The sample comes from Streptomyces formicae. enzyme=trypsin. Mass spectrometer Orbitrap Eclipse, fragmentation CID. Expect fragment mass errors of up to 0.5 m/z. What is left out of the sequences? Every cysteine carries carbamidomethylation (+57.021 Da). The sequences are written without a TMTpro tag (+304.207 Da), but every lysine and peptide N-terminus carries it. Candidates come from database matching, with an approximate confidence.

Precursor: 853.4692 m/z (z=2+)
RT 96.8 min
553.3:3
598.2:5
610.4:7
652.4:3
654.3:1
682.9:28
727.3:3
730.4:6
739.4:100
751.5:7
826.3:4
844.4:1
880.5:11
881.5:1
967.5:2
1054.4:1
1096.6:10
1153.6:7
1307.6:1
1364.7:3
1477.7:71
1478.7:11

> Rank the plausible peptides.
  FTVVESEGPGGLPL (99%)

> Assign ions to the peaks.
y7+ at 610.4; y8+ +E at 739.4; y9+ +S at 826.3; b3+ +FTV at 652.4; b4+ +V at 751.5; b5+ +E at 880.5; b6+ +S at 967.5; b7+ +E at 1096.6; b10+ +GPG at 1307.6; b11+ +G at 1364.7; b12+ +L at 1477.7; b5+ iso1 at 881.5; b12+ iso1 at 1478.7

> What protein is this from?
Aminopeptidase N (KY5_1178, A0A291Q3X4), residues 245 to 258.

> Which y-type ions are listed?
y7, y8 and y9.

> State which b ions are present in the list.
b3, b4, b5, b6, b7, b10, b11 and b12.